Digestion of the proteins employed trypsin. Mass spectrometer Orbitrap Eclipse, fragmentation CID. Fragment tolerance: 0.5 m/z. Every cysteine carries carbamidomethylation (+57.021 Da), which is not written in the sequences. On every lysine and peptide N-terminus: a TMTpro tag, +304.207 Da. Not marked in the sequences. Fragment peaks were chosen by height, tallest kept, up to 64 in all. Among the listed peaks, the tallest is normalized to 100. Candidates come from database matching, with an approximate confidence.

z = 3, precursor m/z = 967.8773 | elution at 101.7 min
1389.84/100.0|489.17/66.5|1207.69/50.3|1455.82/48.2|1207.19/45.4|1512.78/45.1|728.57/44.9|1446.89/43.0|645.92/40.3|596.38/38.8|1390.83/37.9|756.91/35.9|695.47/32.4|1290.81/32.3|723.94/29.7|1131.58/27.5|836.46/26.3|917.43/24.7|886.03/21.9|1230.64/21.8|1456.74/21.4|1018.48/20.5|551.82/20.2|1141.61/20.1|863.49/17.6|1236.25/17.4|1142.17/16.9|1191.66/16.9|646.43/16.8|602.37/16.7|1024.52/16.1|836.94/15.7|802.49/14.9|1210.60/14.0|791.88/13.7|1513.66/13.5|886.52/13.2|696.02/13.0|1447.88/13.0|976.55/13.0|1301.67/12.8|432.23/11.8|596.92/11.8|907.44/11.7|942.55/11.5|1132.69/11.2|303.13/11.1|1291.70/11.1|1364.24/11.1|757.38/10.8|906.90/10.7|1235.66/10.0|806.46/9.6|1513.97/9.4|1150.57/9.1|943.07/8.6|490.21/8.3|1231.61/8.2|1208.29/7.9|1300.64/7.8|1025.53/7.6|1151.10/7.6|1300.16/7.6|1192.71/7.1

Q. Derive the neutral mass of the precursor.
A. The calculation (m/z − 1.00728) × 3 returns 2900.610 Da.

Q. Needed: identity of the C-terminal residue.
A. R (arginine).

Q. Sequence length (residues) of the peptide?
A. A total of 28 residues.

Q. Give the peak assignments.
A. 303.13 y3+ | 432.23 y4+ | 489.17 y5+ | 490.21 y5+ iso1 | 596.38 b10++ | 602.37 y6+ | 645.92 b11++ | 695.47 b12++ | 728.57 y15++ | 756.91 y16++ | 802.49 y8+ | 806.46 y17++ | 836.46 b16++ | 863.49 b6+ | 886.03 b17++ | 917.43 y9+ | 942.55 b18++ | 976.55 b7+ | 1018.48 y10+ | 1131.58 y11+ | 1132.69 y11+ iso1 | 1141.61 b22-H2O++ | 1150.57 b22++ | 1191.66 b10+ | 1192.71 b10+ iso1 | 1207.69 b23++ | 1230.64 y12+ | 1231.61 y12+ iso1 | 1235.66 b24++ | 1290.81 b11+ | 1291.70 b11+ iso1 | 1300.64 b25++ | 1301.67 y13+ | 1364.24 b27++ | 1389.84 b12+ | 1390.83 b12+ iso1 | 1446.89 b13+ | 1447.88 b13+ iso1 | 1455.82 y15+ | 1456.74 y15+ iso1 | 1512.78 y16+ | 1513.66 y16+ iso1

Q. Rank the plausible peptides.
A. VTGSTILSGAVVGPGAVITDSLIGEGAR, 99%

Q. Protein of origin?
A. N-acetylglucosamine-1-phosphate uridyltransferase / Glucosamine-1-phosphate N-acetyltransferase (KY5_3204c, A0A291Q9B9), residues 286 to 313.

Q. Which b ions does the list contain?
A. b6, b7, b10, b11, b12, b13, b16, b17, b18, b22, b23, b24, b25 and b27.